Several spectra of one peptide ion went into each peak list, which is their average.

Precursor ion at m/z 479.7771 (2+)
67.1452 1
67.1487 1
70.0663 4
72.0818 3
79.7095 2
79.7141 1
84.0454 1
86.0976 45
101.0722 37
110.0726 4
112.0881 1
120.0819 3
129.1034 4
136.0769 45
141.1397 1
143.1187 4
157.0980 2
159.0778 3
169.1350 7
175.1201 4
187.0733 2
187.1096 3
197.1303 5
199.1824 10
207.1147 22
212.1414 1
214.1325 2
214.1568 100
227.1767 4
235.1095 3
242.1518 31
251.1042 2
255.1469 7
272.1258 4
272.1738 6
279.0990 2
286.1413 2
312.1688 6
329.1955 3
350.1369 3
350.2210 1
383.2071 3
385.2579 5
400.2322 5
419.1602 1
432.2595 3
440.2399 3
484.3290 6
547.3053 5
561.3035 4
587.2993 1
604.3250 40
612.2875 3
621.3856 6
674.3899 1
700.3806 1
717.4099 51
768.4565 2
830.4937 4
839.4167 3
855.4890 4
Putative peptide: (cam)-ALIGFAGPR
Est. probability: 99%
Mods: carbamidomethylation on the N-terminus | Chemical formula: C44H71N13O11 | Monoisotopic mass: 957.5396 Da | Intensity explained: 68% | From protein: Acetyl-coenzyme A carboxylase carboxyl transferase subunit beta (accD, P0A9Q5) | Position in protein: 223-231 | Taxon: Escherichia coli | Order not fixed by the main ion series: none
Peaks accounted for: a2 (214.1568), y7 (717.4099), imm(L/I) (86.0976), y6 (604.3250), a1 (101.0722), b2 (242.1518), internal-LI-CO (199.1824), y2-NH3 (255.1469), y2 (272.1738), y3-NH3 (312.1688), y4 (400.2322), y5 (547.3053), y1 (175.1201), imm(P) (70.0663), y8 (830.4937), internal-LI (227.1767), y3 (329.1955), imm(F) (120.0819), y4-NH3 (383.2071), y7-NH3 (700.3806), y6-NH3 (587.2993), imm(R-NH3) (112.0881)

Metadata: Sample organism: Escherichia coli. The method of fragmentation was HCD.